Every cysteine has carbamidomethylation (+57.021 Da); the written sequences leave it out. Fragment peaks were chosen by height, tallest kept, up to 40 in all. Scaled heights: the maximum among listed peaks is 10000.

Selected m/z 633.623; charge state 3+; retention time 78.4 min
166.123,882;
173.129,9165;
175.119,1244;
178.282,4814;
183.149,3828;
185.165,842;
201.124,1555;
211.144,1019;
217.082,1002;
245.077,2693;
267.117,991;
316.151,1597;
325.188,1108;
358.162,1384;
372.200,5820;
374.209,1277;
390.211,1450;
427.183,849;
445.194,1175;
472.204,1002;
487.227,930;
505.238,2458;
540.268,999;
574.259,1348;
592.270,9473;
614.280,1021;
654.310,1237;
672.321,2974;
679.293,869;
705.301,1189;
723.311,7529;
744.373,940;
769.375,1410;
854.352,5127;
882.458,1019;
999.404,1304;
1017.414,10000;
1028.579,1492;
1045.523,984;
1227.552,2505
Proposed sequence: SLDEINPIYMMSDSGAR
Confidence in the match: 50%
Other candidates: SLDELNPIYMMSDSGAR, 50%
These differ only by I and L, which have the same mass.
Marked peaks for the first candidate: 1017.414 (y9); 592.270 (y6); 173.129 (a2); 723.311 (y7); 372.200 (y4-H2O); 854.352 (y8); 183.149 (int(PI-CO)); 672.321 (b6); 245.077 (int(DE)); 1227.552 (y11); 505.238 (y5); 316.151 (b3); 201.124 (b2); 390.211 (y4); 769.375 (b7); 358.162 (int(LDE)); 574.259 (y6-H2O); 999.404 (y9-H2O); 374.209 (int(PIY)); 175.119 (y1); 654.310 (b6-H2O); 705.301 (y7-H2O); 445.194 (b4); 325.188 (int(INP)); 614.280 (y11²⁺); 882.458 (b8); 211.144 (int(PI)); 472.204 (int(DEIN)); 217.082 (int(DE-CO)); 540.268 (b5-H2O); 1045.523 (b9); 487.227 (y5-H2O); 427.183 (b4-H2O)

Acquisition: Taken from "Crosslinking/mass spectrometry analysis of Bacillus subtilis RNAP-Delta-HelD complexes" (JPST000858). Crosslinking mass spectrometry was used to probe how binding of the delta subunit and HelD reshapes Bacillus subtilis RNA polymerase. RNAP purified from a helD/rpoE deletion strain was assembled alone, with delta, with HelD, or with both. Each complex was crosslinked with sulfo-SDA and analysed unfractionated and as size-exclusion fractions enriched for crosslinked peptides. Sample conditions: organism: Bacillus subtilis; material: purified RNA polymerase complex; genotype: RNAP from helD and rpoE (delta) deletion strain; treatment: none (RNAP alone); extract: unfractionated digest (10%). The proteins underwent trypsin digestion. Measured on Orbitrap Fusion Lumos.